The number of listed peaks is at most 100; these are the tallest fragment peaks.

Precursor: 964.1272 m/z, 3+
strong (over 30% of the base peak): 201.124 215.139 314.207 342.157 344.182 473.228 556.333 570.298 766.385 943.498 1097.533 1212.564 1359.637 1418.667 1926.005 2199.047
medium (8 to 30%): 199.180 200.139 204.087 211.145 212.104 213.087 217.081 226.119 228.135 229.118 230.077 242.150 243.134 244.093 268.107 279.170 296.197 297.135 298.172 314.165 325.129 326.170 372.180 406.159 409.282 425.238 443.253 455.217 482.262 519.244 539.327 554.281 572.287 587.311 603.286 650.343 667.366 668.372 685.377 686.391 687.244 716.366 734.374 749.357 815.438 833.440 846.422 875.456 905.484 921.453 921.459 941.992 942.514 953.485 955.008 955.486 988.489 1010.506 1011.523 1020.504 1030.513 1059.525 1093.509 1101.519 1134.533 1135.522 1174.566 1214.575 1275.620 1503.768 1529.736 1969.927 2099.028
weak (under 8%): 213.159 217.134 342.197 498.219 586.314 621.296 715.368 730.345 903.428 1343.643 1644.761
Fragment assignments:
mz,ion
953.485,y7
1010.506,y8
1097.533,y9
1212.564,y10
1359.637,y11
1529.736,y13
1644.761,y14
1969.927,y17
342.157,b2
921.459,b7
1418.667,b12
766.385,b13^2
1343.643,b11-18
314.165,a2
326.170,internal PVE
443.253,internal LDLT
498.219,internal PVEDG
Best match: FH[+57.0215]LDLTHPVEDGIFDSGNFEQFLR, probability 0.50; [+57.0215]-FHLDLTHPVEDGIFDSGNFEQFLR, probability 0.20; something else, probability 0.30

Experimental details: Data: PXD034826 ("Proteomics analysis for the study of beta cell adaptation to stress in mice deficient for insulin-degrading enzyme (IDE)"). The origin of the sample is Mus musculus. Conditions of this sample: strain: NOD; material: pancreatic islets. Digestion enzyme: trypsin. The measurements were made on timsTOF. Fragment peaks have been charge-reduced to 1+ wherever their charge could be determined.